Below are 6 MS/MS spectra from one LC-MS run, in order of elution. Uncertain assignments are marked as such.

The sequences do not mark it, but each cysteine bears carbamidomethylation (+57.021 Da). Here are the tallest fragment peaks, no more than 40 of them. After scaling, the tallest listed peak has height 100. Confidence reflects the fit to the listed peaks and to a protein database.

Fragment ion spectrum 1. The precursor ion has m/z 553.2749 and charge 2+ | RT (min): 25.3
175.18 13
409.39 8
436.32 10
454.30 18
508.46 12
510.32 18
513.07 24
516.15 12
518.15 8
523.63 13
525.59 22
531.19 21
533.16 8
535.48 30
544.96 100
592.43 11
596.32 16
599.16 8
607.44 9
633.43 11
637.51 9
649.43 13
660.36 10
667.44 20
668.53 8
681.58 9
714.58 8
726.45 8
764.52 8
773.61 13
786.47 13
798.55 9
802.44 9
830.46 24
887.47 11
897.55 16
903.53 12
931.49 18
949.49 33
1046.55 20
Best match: RYFEAYTR [fairly high]
Interpreted peaks:
- y1, 175.18
- y4, 510.32
- b4, 596.32
- b5-H2O, 649.43
- b5, 667.44
- b5 iso1, 668.53
- y6, 786.47
- a6, 802.44
- b6, 830.46
- a7, 903.53
- b7, 931.49
- y7, 949.49

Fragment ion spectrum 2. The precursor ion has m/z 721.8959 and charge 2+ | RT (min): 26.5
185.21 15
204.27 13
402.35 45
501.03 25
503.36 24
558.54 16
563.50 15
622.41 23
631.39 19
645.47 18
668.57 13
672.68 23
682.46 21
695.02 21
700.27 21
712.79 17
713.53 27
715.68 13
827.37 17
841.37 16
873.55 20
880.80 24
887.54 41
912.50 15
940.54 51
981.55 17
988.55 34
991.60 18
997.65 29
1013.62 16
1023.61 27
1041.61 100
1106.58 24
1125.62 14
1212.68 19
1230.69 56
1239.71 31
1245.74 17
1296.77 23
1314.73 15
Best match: VLDDDVVALAKER [very low]
Interpreted peaks:
- a2, 185.21
- y9^2, 501.03
- y4, 503.36
- y10^2 or b5, 558.54
- y12^2, 672.68
- p-H2O^2, 712.79
- b8, 827.37
- a9, 912.50
- b9, 940.54
- y11-H2O, 1212.68
- y11, 1230.69

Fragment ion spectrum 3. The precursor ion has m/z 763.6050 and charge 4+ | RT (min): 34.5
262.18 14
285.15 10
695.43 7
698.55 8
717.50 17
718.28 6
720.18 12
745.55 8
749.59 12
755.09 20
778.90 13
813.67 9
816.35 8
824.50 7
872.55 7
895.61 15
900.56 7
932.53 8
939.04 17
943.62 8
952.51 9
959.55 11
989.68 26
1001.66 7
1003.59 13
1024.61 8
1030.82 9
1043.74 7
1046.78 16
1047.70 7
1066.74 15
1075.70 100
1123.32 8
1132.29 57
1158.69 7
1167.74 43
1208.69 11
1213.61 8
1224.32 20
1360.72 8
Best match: unknown

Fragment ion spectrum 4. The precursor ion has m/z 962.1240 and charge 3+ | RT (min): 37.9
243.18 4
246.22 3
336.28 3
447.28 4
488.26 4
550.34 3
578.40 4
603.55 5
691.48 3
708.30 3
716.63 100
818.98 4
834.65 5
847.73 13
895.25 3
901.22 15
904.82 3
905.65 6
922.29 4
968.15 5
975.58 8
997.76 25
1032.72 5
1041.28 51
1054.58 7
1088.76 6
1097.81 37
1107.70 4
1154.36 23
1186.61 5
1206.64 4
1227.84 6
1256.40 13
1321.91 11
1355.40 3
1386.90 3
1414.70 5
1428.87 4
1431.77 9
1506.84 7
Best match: IEMGFLLSGQDFDPETEPRSPYEAR [high]
Interpreted peaks:
- b2, 243.18
- y2, 246.22
- y8^2, 488.26
- a5, 550.34
- b5, 578.40
- y10^2, 603.55
- b6, 691.48
- y12^2, 716.63
- y21^3, 818.98
- y14^2, 847.73
- y15^2, 904.82
- y8, 975.58
- y17^2, 997.76
- y18^2, 1041.28
- y19-H2O^2, 1088.76
- y19^2, 1097.81
- y20^2, 1154.36
- y21^2, 1227.84
- y22^2, 1256.40
- y23^2, 1321.91
- y12-NH3, 1414.70
- y12, 1431.77

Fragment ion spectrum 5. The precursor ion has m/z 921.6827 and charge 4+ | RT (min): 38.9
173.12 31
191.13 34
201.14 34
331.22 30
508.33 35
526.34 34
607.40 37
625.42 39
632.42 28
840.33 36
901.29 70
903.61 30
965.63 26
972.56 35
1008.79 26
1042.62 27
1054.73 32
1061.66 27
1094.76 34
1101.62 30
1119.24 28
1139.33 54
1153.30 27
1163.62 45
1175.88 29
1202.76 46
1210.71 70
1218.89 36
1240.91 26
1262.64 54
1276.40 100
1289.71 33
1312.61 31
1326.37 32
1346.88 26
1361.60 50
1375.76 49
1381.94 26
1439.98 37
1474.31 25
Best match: EAIETVAEYADEHSFIVSTEAEKAEQSLDAASATA [low]
Interpreted peaks:
- a2, 173.12
- y2, 191.13
- b2, 201.14
- y4-H2O, 331.22
- b5-H2O, 526.34
- b6-H2O, 625.42
- b16^2, 903.61
- b22-H2O^2, 1202.76
- y13, 1262.64
- b25^2, 1375.76
- b26^2, 1439.98
- b27-H2O^2, 1474.31

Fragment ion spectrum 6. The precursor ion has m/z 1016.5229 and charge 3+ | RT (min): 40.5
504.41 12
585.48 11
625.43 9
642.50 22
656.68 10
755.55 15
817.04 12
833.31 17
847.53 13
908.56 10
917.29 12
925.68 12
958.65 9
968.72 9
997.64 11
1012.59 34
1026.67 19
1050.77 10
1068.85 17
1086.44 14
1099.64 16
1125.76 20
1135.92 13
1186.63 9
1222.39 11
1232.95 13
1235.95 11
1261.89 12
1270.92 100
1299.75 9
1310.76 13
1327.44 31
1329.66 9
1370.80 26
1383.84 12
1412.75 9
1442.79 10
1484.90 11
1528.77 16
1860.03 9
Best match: YGENAFSLYGLPAPQEGQVTGILGPNGIGK [fairly high]
Interpreted peaks:
- y6, 585.48
- y7-NH3, 625.43
- y7, 642.50
- y8, 755.55
- y17^2, 833.31
- y19^2, 917.29
- y10, 925.68
- y11, 1026.67
- y12, 1125.76
- y14, 1310.76
- b13, 1383.84

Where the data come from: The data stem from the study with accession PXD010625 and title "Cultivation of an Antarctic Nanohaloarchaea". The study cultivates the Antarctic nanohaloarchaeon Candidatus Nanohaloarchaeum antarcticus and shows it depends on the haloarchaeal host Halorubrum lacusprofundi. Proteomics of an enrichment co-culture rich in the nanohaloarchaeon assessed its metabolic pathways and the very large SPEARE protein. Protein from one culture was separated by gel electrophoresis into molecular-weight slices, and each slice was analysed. Peptides were produced with trypsin as the protease. MS used: Orbitrap Fusion Lumos. Fragment masses are of low resolution, good to about 0.5 m/z.